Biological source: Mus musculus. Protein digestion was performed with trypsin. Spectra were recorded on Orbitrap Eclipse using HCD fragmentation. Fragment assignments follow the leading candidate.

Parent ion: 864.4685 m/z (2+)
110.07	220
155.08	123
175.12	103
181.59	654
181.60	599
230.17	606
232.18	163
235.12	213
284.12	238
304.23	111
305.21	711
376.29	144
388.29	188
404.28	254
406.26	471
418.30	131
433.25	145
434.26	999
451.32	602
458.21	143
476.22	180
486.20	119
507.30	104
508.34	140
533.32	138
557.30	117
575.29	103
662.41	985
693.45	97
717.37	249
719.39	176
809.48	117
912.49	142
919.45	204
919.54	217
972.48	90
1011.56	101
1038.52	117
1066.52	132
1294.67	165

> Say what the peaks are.
434.26 (b1) | 662.41 (y4) | 305.21 (cleaved tag) | 451.32 (y1) | 406.26 (a1) | 717.37 (b4) | 284.12 (int. PGE) | 919.45 (b6) | 1294.67 (y10) | 912.49 (y6) | 508.34 (y2) | 1066.52 (b7) | 155.08 (int. PG) | 486.20 (int. PGEVC) | 1038.52 (a7) | 809.48 (y5) | 1011.56 (y7)

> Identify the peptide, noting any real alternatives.
[TMTpro]-EPGEVCFPGGK[TMTpro]
Confidence: 0.99

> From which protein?
Peroxisomal coenzyme A diphosphatase NUDT7 (Nudt7, Q99P30), residues 67 to 77.

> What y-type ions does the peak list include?
y1, y2, y4, y5, y6, y7 and y10.